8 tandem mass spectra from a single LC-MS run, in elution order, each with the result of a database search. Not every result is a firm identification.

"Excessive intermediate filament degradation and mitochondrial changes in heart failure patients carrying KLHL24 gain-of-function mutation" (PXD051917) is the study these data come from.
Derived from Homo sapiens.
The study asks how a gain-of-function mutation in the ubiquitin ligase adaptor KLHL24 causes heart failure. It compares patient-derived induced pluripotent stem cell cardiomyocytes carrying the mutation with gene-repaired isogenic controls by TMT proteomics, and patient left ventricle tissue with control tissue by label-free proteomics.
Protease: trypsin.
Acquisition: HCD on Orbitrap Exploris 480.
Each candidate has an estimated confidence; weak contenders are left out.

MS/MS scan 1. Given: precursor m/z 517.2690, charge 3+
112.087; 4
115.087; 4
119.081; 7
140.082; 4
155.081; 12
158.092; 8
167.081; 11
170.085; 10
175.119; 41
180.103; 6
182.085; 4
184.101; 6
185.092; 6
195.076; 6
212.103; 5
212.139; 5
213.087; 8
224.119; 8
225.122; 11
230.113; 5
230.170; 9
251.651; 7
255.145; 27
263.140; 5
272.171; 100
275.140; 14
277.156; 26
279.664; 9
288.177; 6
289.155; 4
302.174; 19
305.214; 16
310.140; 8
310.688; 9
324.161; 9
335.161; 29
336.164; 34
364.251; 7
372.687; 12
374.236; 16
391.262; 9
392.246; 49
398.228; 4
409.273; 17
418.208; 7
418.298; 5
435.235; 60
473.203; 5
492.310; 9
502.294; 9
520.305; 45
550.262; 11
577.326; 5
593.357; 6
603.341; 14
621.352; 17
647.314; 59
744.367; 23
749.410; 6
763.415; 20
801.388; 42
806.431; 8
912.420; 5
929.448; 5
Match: (+304.21)-SQTQGPPDYPR 99%
Fragment matches:
* 112.087 = imm. R-NH3
* 155.081 = GP internal
* 158.092 = y1-NH3
* 175.119 = y1
* 185.092 = PD-CO internal
* 212.103 = QT-H2O internal
* 213.087 = PD internal
* 230.113 = QT internal
* 255.145 = y2-NH3
* 272.171 = y2
* 305.214 = cleaved tag
* 310.140 = PPD internal
* 324.161 = y5 2+
* 364.251 = a1
* 372.687 = y6 2+
* 392.246 = b1
* 418.208 = y3-NH3
* 435.235 = y3
* 473.203 = PPDY internal
* 492.310 = a2
* 502.294 = b2-H2O
* 520.305 = b2
* 550.262 = y4
* 593.357 = a3
* 603.341 = b3-H2O
* 621.352 = b3
* 647.314 = y5
* 744.367 = y6
* 749.410 = b4
* 801.388 = y7
* 806.431 = b5
* 912.420 = y8-NH3
* 929.448 = y8

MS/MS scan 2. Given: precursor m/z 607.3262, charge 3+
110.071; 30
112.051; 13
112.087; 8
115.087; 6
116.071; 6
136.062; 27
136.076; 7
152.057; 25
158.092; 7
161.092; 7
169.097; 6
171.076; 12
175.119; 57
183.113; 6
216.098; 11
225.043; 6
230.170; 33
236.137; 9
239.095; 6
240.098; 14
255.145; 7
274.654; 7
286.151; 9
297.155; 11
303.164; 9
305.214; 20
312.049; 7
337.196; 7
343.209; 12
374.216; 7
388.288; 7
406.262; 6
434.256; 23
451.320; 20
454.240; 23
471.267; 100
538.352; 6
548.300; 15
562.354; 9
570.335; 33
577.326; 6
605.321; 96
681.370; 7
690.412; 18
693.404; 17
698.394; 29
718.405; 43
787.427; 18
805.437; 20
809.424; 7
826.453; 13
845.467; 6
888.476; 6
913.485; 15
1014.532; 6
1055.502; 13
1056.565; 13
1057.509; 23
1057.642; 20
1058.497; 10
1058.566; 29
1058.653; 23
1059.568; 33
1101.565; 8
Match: (+304.21)-ENGLSTSQQVPAQR via the M+1 peak 99%
Fragment matches:
* 112.087 = imm. R-NH3
* 158.092 = y1-NH3
* 169.097 = PA internal
* 175.119 = y1
* 216.098 = SQ internal
* 236.137 = y4 2+
* 286.151 = y2-NH3
* 297.155 = PAQ internal
* 305.214 = cleaved tag
* 374.216 = y3
* 406.262 = a1
* 434.256 = b1
* 454.240 = y4-NH3
* 471.267 = y4
* 548.300 = b2
* 570.335 = y5
* 577.326 = a3
* 605.321 = b3
* 681.370 = y6-NH3
* 690.412 = a4
* 698.394 = y6
* 718.405 = b4
* 787.427 = b5-H2O
* 805.437 = b5
* 809.424 = y7-NH3
* 826.453 = y7
* 888.476 = b6-H2O
* 913.485 = y8
* 1014.532 = y9
* 1101.565 = y10

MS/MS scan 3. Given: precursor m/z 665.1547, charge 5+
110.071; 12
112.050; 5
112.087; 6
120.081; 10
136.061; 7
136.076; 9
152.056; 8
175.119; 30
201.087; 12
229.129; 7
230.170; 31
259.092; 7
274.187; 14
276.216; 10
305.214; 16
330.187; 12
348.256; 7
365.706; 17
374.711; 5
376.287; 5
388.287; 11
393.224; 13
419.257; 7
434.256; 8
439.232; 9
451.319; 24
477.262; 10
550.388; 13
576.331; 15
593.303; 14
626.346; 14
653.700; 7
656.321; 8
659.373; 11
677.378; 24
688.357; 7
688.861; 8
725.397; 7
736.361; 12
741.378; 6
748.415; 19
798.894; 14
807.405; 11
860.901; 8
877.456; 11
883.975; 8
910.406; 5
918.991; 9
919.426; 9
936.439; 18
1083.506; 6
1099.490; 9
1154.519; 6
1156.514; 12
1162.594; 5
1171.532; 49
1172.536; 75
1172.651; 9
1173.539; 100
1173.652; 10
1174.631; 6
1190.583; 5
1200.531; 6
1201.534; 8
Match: (+304.21)-GDVTAEEAAGASPAK(+304.21)AN(+0.98)GQENGHVK(+304.21) 55% / (+304.21)-GDVTAEEAAGASPAK(+304.21)ANGQEN(+0.98)GHVK(+304.21) 20% / other 25%
Same sequence; the site is what is uncertain.
Fragment matches (first sequence):
* 110.071 = imm. H
* 305.214 = cleaved tag
* 451.319 = y1
* 477.262 = b2
* 550.388 = y2
* 576.331 = b3
* 653.700 = y13 3+
* 659.373 = b4-H2O
* 677.378 = b4
* 725.397 = y16 3+
* 748.415 = b5
* 877.456 = b6

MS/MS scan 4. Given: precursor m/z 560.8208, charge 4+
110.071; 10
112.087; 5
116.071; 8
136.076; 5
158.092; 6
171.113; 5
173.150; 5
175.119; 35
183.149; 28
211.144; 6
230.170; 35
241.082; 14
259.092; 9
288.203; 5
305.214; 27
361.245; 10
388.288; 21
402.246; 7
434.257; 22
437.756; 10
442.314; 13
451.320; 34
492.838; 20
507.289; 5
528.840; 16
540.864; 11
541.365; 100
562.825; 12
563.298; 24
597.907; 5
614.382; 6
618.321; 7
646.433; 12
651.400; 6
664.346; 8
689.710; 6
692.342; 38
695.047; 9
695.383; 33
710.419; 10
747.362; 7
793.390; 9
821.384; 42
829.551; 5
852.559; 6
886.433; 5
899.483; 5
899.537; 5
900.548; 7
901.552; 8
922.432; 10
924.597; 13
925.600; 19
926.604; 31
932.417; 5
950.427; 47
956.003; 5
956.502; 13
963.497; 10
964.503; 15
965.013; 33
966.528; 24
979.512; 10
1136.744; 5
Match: (+304.21)-EK(+304.21)EEVIRESENIR via the M+1 peak 90%
Fragment matches:
* 112.087 = imm. R-NH3
* 158.092 = y1-NH3
* 175.119 = y1
* 288.203 = y2
* 305.214 = cleaved tag
* 402.246 = y3
* 434.257 = b1
* 562.825 = b4 2+
* 618.321 = y5
* 747.362 = y6
* 886.433 = y7-NH3

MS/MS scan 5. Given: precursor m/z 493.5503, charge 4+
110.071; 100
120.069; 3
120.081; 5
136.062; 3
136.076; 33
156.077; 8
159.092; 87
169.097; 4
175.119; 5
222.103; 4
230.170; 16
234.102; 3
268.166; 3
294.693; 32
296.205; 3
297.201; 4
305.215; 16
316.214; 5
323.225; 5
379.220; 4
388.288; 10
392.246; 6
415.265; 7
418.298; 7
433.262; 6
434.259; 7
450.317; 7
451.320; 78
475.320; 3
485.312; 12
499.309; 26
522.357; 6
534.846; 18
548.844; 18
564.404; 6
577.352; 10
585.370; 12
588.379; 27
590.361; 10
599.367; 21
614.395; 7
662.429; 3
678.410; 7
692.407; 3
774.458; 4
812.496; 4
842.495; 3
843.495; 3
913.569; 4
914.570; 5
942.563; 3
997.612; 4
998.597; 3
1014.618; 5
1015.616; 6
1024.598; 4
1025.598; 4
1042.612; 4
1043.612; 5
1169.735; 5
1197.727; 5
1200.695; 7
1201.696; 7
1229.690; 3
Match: (+304.21)-IGRPTPAVTWHK(+304.21) 99%
Fragment matches:
* 110.071 = imm. H
* 159.092 = imm. W
* 169.097 = PA internal
* 268.166 = PAV internal
* 294.693 = y2 2+
* 305.215 = cleaved tag
* 316.214 = b3 2+
* 379.220 = y3-NH3 2+
* 415.265 = b5 2+
* 418.298 = b1
* 451.320 = y1
* 475.320 = b2
* 499.309 = b7 2+
* 548.844 = b8 2+
* 588.379 = y2
* 590.361 = b9-H2O 2+
* 599.367 = b9 2+
* 614.395 = b3-NH3
* 692.407 = b10 2+
* 774.458 = y3
* 812.496 = b5-NH3
* 997.612 = b7
* 1169.735 = a9
* 1197.727 = b9

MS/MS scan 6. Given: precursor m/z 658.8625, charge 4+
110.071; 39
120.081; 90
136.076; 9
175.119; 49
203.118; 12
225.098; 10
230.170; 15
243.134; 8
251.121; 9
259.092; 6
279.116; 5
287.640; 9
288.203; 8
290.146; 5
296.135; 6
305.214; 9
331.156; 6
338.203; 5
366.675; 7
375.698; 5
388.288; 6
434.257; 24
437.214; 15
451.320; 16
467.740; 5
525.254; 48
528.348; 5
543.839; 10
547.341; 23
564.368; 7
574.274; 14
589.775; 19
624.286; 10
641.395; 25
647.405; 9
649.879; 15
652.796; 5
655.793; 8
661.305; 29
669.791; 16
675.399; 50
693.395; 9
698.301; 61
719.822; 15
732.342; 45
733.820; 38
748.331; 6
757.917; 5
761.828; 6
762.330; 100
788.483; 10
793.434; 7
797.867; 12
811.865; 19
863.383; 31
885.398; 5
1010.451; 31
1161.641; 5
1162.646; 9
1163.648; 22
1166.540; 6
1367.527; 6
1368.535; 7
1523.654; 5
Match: (+304.21)-ELQLEEAESPDITHQK(+304.21)R via the M+1 peak 99%
Fragment matches:
* 110.071 = imm. H
* 175.119 = y1
* 305.214 = cleaved tag
* 434.257 = b1
* 543.839 = y6 2+
* 547.341 = b2
* 647.405 = a3
* 649.879 = y8 2+
* 675.399 = b3
* 693.395 = y9 2+
* 757.917 = y10 2+
* 788.483 = b4
* 793.434 = y11 2+

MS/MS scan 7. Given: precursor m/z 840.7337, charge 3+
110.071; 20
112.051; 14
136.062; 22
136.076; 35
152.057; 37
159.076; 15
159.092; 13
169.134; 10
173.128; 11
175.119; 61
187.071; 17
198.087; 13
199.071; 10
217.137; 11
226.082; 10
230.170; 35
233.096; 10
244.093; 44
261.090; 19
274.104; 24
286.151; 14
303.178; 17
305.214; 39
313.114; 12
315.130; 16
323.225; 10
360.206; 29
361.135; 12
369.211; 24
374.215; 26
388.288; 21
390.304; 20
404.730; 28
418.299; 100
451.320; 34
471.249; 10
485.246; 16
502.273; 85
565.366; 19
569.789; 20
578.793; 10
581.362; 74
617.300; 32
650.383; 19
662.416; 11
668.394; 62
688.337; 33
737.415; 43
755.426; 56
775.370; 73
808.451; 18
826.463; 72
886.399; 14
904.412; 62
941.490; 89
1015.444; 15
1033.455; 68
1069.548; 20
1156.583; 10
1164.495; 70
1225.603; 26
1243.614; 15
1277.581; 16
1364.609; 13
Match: (+304.21)-LYSSADQSSLMEESADQAQR 99%
Fragment matches:
* 136.076 = imm. Y
* 159.076 = SA internal
* 175.119 = y1
* 187.071 = AD internal
* 233.096 = ME-CO internal
* 244.093 = DQ internal
* 261.090 = ME internal
* 274.104 = SAD internal
* 286.151 = y2-NH3
* 303.178 = y2
* 305.214 = cleaved tag
* 315.130 = ADQ internal
* 361.135 = SSAD internal
* 374.215 = y3
* 390.304 = a1
* 418.299 = b1
* 485.246 = y4-NH3
* 502.273 = y4
* 581.362 = b2
* 617.300 = y5
* 650.383 = b3-H2O
* 668.394 = b3
* 688.337 = y6
* 737.415 = b4-H2O
* 755.426 = b4
* 775.370 = y7
* 808.451 = b5-H2O
* 826.463 = b5
* 886.399 = y8-H2O
* 904.412 = y8
* 941.490 = b6
* 1015.444 = y9-H2O
* 1033.455 = y9
* 1069.548 = b7
* 1156.583 = b8
* 1164.495 = y10
* 1225.603 = b9-H2O
* 1243.614 = b9
* 1277.581 = y11
* 1364.609 = y12

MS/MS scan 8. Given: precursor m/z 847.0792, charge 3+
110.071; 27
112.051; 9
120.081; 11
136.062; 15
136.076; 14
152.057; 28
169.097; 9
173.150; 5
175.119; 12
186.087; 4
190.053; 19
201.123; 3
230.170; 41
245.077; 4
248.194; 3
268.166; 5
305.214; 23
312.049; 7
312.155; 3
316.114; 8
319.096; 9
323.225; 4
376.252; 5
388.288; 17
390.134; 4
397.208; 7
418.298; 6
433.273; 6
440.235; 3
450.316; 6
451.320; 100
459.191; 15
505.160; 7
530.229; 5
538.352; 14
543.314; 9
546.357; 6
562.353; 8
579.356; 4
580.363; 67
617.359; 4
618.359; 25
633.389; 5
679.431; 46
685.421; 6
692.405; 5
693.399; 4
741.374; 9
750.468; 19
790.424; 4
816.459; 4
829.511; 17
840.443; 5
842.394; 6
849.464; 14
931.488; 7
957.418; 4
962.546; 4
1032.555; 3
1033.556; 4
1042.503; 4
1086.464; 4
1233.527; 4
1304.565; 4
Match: (+304.21)-QLSTDLSGQAFEDAMAEHQR via the M+1 peak 90%
Fragment matches:
* 110.071 = imm. H
* 120.081 = imm. F
* 175.119 = y1
* 305.214 = cleaved tag
* 433.273 = b1
* 440.235 = y3
* 546.357 = b2
* 633.389 = b3
* 842.394 = y7
* 849.464 = b5
* 957.418 = y8
* 962.546 = b6
* 1032.555 = b7-NH3
* 1033.556 = b7-NH3 13C
* 1086.464 = y9
* 1233.527 = y10
* 1304.565 = y11